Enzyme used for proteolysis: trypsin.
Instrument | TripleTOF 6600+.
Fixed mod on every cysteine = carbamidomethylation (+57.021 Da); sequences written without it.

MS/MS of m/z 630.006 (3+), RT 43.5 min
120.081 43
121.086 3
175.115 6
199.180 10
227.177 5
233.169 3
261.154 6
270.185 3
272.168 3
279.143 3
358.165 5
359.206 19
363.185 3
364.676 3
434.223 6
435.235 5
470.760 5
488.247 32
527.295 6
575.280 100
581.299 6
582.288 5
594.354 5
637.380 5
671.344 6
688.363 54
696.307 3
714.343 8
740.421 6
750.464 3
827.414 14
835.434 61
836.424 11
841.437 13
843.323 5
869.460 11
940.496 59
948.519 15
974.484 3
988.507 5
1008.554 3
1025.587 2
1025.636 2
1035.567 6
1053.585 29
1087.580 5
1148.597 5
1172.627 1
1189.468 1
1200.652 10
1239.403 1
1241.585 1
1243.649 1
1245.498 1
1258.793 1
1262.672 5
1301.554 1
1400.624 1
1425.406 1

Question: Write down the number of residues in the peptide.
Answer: The peptide has 17 residues.

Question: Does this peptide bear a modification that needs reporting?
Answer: No, none to report.

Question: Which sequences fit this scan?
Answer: ILGVDELEALFLSESPR
Probability correct: 99%

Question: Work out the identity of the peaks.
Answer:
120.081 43 F immonium
121.086 3 ?
175.115 6 ?
199.180 10 a2
227.177 5 b2
233.169 3 ?
261.154 6 ?
270.185 3 ?
272.168 3 ?
279.143 3 ?
358.165 5 internal-DEL
359.206 19 y3
363.185 3 ?
364.676 3 ?
434.223 6 ?
435.235 5 ?
470.760 5 ?
488.247 32 y4
527.295 6 ?
575.280 100 y5
581.299 6 ?
582.288 5 ?
594.354 5 ?
637.380 5 ?
671.344 6 y6-NH3
688.363 54 y6
696.307 3 ?
714.343 8 ?
740.421 6 b7
750.464 3 ?
827.414 14 ?
835.434 61 y7
836.424 11 ?
841.437 13 ?
843.323 5 ?
869.460 11 b8
940.496 59 b9
948.519 15 y8
974.484 3 ?
988.507 5 ?
1008.554 3 ?
1025.587 2 a10
1025.636 2 ?
1035.567 6 b10-H2O
1053.585 29 b10
1087.580 5 ?
1148.597 5 y10
1172.627 1 ?
1189.468 1 ?
1200.652 10 b11
1239.403 1 ?
1241.585 1 ?
1243.649 1 ?
1245.498 1 ?
1258.793 1 ?
1262.672 5 ?
1301.554 1 ?
1400.624 1 ?
1425.406 1 ?

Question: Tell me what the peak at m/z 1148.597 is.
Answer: Identity of m/z 1148.597: y10 - the last 10 residues (EALFLSESPR), charge 1+.

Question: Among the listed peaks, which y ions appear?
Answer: y3, y4, y5, y6, y7, y8 and y10.

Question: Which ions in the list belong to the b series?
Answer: b2, b7, b8, b9, b10 and b11.

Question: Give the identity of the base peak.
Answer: What appears at m/z 575.280 is y5, namely the last 5 residues (SESPR), charge 1+.